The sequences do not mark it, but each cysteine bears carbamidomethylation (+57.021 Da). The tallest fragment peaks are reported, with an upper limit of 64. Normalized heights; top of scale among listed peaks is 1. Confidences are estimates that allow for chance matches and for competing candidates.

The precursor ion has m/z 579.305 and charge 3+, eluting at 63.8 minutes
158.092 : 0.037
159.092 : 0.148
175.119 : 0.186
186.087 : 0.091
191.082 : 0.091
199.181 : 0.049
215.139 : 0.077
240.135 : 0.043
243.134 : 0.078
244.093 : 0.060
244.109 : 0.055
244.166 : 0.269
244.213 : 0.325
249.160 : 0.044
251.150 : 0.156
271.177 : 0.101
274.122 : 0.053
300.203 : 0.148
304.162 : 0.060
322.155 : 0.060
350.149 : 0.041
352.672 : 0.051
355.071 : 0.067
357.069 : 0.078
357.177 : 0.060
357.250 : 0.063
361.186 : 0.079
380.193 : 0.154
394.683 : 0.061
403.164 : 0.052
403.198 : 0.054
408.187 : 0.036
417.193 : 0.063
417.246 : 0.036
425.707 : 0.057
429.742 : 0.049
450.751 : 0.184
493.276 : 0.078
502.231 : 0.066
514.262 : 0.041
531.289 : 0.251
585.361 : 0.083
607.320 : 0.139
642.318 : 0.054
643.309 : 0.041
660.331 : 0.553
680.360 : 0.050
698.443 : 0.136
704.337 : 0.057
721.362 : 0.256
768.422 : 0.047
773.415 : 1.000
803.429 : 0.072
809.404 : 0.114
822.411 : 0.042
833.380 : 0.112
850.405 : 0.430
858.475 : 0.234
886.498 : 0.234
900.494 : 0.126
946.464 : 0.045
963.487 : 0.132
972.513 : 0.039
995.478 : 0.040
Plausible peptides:
1. LHELNNEIIENLER (99%)
PTMs: none; Formula: C74H122N22O26; Intensity explained: 60%; Backbone bonds with an ion: 12 of 13; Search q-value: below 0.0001; Protein: THO complex subunitTHOC2 C-terminal domain-containing protein (EHI_052850, C4M3S4); Position in protein: 265-278; Organism: Entamoeba histolytica; Residues the ladder does not order: L1-H2
Identified fragments:
| m/z | ion |
|---|---|
| 158.09 | y1-NH3 |
| 175.12 | y1 |
| 215.14 | EL-CO internal |
| 243.13 | EL internal |
| 244.09 | NE internal |
| 251.15 | b2 |
| 304.16 | y2 |
| 322.16 | y5-NH3^2 |
| 352.67 | b6-NH3^2 |
| 357.18 | ELN internal |
| 361.19 | b6^2 |
| 380.19 | b3 |
| 417.19 | b7-NH3^2 |
| 417.25 | y3 |
| 425.71 | b7^2 |
| 493.28 | b4 |
| 514.26 | y4-NH3 |
| 531.29 | y4 |
| 607.32 | b5 |
| 642.32 | y5-H2O |
| 643.31 | y5-NH3 |
| 660.33 | y5 |
| 704.34 | b6-NH3 |
| 721.36 | b6 |
| 773.42 | y6 |
| 822.41 | a7 |
| 833.38 | b7-NH3 |
| 850.41 | b7 |
| 886.50 | y7 |
| 946.46 | b8-NH3 |
| 963.49 | b8 |

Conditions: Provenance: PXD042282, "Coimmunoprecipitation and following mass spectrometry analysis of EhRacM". The sample was prepared from Entamoeba histolytica HM-1:IMSS. Sample conditions: strain: HM-1:IMSS; material: trophozoites; genotype: empty vector (pEhEx-HA mock); treatment: DSP crosslinking; medium: BIS medium; extract: anti-HA co-immunoprecipitation eluate. Enzyme used for proteolysis: trypsin. Data were collected on Orbitrap Fusion Lumos.